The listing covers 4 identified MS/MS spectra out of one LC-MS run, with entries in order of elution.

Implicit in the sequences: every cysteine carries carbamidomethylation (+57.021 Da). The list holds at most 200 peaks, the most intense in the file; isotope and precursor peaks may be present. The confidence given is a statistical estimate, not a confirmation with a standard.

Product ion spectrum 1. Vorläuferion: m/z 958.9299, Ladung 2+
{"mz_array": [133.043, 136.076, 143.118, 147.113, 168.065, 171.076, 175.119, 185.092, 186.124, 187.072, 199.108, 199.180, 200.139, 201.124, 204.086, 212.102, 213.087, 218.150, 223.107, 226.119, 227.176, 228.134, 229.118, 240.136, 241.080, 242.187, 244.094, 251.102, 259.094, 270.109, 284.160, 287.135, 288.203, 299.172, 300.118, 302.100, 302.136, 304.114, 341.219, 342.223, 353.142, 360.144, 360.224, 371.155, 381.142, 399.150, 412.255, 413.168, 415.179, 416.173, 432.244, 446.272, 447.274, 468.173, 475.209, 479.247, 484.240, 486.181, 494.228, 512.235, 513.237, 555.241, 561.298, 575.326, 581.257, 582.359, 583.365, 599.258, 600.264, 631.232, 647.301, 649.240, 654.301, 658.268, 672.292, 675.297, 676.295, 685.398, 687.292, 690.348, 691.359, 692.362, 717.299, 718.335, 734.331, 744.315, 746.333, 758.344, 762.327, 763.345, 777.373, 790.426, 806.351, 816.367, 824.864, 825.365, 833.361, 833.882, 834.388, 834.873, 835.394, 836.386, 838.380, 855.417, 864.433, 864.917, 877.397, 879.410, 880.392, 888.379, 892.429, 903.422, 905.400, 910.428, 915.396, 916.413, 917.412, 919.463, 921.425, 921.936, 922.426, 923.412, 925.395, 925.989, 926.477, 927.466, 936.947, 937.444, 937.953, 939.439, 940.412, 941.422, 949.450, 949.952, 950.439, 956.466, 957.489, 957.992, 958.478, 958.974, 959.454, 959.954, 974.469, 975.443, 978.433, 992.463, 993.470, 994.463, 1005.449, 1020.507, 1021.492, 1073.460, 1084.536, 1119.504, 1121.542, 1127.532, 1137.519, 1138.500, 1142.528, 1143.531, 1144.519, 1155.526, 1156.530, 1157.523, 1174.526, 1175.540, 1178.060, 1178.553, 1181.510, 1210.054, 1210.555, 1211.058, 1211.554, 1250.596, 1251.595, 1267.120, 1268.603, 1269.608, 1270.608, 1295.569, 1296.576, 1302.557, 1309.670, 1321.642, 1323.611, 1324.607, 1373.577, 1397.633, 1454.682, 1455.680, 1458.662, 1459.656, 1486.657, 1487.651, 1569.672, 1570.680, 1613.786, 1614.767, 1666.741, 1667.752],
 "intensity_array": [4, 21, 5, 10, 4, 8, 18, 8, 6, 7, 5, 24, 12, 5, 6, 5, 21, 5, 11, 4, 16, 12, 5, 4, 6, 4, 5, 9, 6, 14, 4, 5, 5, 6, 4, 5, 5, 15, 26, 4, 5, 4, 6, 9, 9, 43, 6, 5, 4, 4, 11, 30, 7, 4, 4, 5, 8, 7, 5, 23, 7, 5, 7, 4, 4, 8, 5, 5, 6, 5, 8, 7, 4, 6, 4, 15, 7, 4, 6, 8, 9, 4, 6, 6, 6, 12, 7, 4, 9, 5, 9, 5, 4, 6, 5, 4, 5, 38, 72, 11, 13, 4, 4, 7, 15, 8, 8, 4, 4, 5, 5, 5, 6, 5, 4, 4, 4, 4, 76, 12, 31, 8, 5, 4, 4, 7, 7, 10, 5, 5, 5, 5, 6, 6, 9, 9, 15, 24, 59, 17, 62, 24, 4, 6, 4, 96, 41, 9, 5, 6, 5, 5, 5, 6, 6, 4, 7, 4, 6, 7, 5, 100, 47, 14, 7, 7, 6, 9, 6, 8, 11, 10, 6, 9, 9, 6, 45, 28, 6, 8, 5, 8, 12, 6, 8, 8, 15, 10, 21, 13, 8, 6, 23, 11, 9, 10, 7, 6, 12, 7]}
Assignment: YSPDGELYASGSEDGTLR
Confidence in the match: 99%
Elemental formula: C81H121N21O33
Assigned peaks: y1 at 175.119, y2 at 288.203, y4 at 446.272, y5 at 561.298, y6 at 690.348, y7 at 777.373, y8 at 834.388, y9 at 921.425, y10 at 992.463, y11 at 1155.526, y12 at 1268.603, y13 at 1397.633, y14 at 1454.682, y16 at 1666.741, y16^2 at 833.882, y17^2 at 877.397, b2 at 251.102, b6 at 649.240, b7 at 762.327, b8 at 925.395, y9-H2O at 903.422, y10-NH3 at 975.443, y11-H2O at 1137.519, y11-NH3 at 1138.500, y12-H2O at 1250.596, y12-NH3 at 1251.595, y16-H2O^2 at 824.864, b6-H2O at 631.232, b7-H2O at 744.315, b9-H2O at 978.433, a2 at 223.107, a7 at 734.331, int SP at 185.092, int GE at 187.072, int PD at 213.087, int PDG at 270.109, int SPD at 300.118, int DGE at 302.100, int PDGE at 399.150, int DGEL at 415.179, int PDGEL at 512.235, int PDGELY at 675.297, Y immonium at 136.076, y4 M+1 at 447.274, int PDGEL M+1 at 513.237, int PDGELY M+1 at 676.295, y16-H2O^2 M+1 at 825.365, y8 M+1 at 835.394, y9 M+1 at 922.426, y10 M+1 at 993.470, y11 M+1 at 1156.530, y12 M+1 at 1269.608, y12 M+2 at 1270.608, y14 M+1 at 1455.680, y16 M+1 at 1667.752

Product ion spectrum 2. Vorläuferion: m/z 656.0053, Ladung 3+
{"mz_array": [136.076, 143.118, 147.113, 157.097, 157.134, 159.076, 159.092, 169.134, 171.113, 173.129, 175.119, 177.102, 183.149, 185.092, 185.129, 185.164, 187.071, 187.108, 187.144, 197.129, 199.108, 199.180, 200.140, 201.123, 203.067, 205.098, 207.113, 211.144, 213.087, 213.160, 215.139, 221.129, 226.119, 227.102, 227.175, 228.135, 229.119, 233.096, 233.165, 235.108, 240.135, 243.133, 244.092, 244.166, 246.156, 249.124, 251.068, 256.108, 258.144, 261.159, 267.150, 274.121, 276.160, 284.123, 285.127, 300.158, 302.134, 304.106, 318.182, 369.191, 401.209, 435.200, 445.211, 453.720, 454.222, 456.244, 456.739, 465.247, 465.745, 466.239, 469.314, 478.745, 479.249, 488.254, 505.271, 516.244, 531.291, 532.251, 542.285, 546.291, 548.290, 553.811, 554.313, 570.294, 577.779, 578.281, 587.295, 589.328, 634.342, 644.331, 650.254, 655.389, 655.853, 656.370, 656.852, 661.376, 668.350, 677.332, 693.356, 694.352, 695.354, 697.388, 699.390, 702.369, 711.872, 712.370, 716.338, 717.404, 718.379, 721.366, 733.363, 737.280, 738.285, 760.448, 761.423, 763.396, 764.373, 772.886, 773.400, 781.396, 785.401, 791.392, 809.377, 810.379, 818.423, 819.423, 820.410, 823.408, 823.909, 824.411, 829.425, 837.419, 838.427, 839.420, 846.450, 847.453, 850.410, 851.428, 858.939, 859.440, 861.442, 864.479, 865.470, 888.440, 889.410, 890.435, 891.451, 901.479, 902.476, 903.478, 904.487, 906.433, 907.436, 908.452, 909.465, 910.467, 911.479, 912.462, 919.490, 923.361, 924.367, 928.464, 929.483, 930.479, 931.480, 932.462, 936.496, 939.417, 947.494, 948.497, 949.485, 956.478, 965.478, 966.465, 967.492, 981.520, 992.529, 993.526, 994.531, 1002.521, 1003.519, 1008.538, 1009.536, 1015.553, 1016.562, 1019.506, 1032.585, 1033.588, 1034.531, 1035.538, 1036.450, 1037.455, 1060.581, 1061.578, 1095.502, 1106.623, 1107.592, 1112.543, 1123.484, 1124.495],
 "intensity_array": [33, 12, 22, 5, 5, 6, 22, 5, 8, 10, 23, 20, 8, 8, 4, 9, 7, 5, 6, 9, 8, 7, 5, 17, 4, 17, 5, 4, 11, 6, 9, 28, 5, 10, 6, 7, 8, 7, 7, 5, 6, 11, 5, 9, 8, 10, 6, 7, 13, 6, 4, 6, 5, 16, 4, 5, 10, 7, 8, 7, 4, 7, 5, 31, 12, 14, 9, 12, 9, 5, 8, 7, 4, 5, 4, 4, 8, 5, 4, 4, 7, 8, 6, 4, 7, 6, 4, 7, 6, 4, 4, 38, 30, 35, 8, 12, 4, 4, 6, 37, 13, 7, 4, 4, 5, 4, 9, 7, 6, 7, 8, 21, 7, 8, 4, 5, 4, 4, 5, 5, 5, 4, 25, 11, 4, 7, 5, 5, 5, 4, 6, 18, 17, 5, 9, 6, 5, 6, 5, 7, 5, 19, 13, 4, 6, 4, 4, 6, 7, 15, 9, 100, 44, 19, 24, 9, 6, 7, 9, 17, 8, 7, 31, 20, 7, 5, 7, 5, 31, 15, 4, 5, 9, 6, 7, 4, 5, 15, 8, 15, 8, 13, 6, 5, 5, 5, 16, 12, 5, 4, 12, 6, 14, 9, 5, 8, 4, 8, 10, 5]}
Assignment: QGYRVELTIPDYNLER
Confidence in the match: 99%
Elemental formula: C87H136N24O28
Assigned peaks: y1 at 175.119, y4 at 531.291, y5 at 694.352, y6 at 809.377, y7 at 906.433, y7^2 at 453.720, b6 at 733.363, b7 at 846.450, b8 at 947.494, b9 at 1060.581, y5-NH3 at 677.332, y7-NH3 at 889.410, y7-NH3^2 at 445.211, b5-NH3 at 587.295, b6-NH3 at 716.338, b7-NH3 at 829.425, b8-H2O at 929.483, b8-H2O^2 at 465.247, a9 at 1032.585, Y immonium at 136.076, y7^2 M+1 at 454.222, b8-H2O^2 M+1 at 465.745, y5 M+1 at 695.354, y6 M+1 at 810.379, b7 M+1 at 847.453, y7 M+1 at 907.436, b8-H2O M+1 at 930.479, b8-H2O M+2 at 931.480, b8 M+1 at 948.497, a9 M+1 at 1033.588, b9 M+1 at 1061.578

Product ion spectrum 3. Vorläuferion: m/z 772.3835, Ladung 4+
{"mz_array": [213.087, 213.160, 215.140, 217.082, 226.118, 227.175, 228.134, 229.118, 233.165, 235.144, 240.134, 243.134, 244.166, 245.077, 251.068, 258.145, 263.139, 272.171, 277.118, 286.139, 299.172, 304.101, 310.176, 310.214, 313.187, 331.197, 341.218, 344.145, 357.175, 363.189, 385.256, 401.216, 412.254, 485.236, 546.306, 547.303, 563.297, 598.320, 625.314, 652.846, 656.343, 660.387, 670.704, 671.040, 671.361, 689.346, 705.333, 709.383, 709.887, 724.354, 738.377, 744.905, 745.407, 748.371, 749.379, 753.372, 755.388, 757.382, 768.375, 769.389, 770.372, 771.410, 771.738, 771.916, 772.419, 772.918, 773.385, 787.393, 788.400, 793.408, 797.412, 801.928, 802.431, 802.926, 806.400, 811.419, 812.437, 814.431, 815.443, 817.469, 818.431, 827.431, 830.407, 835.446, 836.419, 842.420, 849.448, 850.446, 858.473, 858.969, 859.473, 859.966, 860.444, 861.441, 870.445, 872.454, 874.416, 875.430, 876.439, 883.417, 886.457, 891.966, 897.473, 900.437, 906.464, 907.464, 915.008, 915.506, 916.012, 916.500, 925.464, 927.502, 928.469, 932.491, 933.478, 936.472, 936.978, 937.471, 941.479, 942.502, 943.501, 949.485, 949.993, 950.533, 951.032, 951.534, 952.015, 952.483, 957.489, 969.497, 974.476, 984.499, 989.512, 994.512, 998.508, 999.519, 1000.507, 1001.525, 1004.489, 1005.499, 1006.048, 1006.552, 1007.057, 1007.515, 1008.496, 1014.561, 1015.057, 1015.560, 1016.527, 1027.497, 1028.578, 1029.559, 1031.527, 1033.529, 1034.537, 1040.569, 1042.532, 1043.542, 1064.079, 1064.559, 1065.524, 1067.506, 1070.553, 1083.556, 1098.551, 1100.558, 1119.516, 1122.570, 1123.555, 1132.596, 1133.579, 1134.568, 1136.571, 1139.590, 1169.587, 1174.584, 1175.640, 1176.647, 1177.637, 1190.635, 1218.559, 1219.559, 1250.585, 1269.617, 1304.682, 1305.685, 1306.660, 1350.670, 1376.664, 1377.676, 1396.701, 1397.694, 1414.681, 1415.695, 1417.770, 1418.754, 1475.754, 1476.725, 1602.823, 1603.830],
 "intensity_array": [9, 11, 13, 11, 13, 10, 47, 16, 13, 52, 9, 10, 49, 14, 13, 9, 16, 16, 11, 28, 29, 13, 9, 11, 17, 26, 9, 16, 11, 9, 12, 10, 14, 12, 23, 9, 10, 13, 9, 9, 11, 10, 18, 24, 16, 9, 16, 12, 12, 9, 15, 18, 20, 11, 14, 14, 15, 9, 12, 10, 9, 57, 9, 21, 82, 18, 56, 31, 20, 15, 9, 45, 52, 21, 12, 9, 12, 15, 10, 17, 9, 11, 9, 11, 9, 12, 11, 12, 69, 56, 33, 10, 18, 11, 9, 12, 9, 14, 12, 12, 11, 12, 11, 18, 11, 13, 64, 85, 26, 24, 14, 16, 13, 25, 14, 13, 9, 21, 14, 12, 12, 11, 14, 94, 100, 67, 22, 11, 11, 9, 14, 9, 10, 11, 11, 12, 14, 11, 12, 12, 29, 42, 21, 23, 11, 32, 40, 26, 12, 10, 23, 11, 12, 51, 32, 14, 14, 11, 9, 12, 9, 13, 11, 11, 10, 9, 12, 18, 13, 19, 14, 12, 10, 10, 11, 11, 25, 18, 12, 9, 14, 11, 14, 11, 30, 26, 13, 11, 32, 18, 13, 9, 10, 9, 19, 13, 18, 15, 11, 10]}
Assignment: VYEGYKPVWFENVVDEVTDTAVHVYK
Confidence in the match: 90%
Elemental formula: C145H208N32O43
Assigned peaks: y2 at 310.176, y4 at 546.306, y7 at 817.469, y8 at 932.491, y9 at 1033.529, y10 at 1132.596, y12 at 1376.664, y13 at 1475.754, y13^2 at 738.377, b2 at 263.139, b8 at 936.472, b9 at 1122.570, b10 at 1269.617, b13^2 at 806.400, b17^2 at 1027.497, y9-NH3 at 1016.527, y15-NH3^2 at 836.419, y16-H2O^2 at 900.437, y17-NH3^2 at 974.476, y18-NH3^2 at 1067.506, a2 at 235.144, y9 M+1 at 1034.537, y12 M+1 at 1377.676

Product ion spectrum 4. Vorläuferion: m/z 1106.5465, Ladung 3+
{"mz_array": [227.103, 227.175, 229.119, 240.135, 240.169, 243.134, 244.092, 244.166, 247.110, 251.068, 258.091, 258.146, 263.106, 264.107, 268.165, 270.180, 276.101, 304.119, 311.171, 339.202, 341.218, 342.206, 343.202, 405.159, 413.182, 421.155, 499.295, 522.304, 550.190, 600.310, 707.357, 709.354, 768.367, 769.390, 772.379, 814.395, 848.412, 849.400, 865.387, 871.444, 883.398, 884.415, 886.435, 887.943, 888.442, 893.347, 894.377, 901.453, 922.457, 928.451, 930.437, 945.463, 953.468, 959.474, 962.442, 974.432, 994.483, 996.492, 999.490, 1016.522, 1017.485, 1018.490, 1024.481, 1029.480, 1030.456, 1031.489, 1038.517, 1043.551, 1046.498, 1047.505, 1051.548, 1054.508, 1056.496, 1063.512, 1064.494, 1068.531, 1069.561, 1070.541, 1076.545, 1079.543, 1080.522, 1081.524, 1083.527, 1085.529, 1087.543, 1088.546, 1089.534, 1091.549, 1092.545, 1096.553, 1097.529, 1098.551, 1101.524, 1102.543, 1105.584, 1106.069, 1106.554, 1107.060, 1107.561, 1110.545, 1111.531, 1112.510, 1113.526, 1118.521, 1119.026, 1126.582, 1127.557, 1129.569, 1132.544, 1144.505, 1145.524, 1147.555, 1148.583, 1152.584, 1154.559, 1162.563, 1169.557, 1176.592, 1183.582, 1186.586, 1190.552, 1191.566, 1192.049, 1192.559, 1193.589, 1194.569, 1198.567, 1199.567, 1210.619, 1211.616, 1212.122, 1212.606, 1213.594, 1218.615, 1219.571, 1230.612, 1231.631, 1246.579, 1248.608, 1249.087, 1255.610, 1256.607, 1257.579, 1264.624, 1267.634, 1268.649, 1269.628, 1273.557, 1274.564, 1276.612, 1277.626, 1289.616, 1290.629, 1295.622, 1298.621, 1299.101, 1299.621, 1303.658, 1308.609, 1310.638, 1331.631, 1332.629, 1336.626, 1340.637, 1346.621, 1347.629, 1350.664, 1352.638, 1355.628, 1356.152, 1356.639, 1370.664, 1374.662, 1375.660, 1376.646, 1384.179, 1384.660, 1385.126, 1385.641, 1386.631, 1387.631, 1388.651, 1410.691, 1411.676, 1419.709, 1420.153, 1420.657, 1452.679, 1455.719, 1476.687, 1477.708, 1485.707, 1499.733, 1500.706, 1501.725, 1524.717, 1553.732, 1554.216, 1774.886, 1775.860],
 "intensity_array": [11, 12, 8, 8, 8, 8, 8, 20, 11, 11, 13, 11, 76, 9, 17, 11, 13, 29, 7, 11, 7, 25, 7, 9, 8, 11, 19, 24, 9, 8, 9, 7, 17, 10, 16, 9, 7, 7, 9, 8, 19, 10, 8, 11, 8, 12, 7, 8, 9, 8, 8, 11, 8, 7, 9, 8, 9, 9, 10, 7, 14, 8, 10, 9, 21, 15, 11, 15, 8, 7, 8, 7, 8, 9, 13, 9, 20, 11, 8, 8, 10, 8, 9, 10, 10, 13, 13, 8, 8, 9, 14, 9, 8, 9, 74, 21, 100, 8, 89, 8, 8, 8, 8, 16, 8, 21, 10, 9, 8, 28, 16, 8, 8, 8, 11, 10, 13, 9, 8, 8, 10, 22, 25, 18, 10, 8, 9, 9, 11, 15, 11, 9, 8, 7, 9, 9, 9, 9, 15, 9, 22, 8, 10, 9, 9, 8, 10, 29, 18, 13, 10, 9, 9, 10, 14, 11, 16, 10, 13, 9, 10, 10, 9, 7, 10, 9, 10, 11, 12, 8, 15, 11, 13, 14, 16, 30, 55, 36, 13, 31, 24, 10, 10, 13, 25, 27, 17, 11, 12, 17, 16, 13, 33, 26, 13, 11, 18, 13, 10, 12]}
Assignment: VLGPLAGNTLFTEDDFKLLENFDMDLYAR
Confidence in the match: 99%
Elemental formula: C151H229N35O47S
Assigned peaks: y4 at 522.304, y6 at 768.367, y7 at 883.398, y8 at 1030.456, y9 at 1144.505, y10 at 1273.557, y11 at 1386.631, y12 at 1499.733, y13^2 at 814.395, y14 at 1774.886, y14^2 at 887.943, y15^2 at 945.463, y19^2 at 1191.566, y21^2 at 1298.621, y22^2 at 1355.628, y26^2 at 1524.717, b3 at 270.180, y7-H2O at 865.387, y21-H2O^2 at 1289.616, y22-H2O^2 at 1346.621, y23-NH3^2 at 1375.660, y24-H2O^2 at 1410.691, b17-NH3^2 at 901.453, b24-NH3^2 at 1332.629, precursor^3 at 1106.554, int LGP at 268.165, int GPLA at 339.202, y14^2 M+1 at 888.442, y10 M+1 at 1274.564, y11 M+1 at 1387.631

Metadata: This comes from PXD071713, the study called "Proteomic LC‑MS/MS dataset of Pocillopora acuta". Species: Pocillopora acuta. The study asks which coral proteins change at the onset of metamorphosis, from swimming planula to the metamorphosis-committed settler (stage 4). Pools of larvae from distinct brooding Pocillopora acuta parent colonies were sampled at both stages to consider maternal carry-over effects. Sample details: material: whole larvae (pool of 10); time: stage 4 settler. Enzyme: trypsin. Fragmentation by HCD; spectra measured on Q Exactive HF.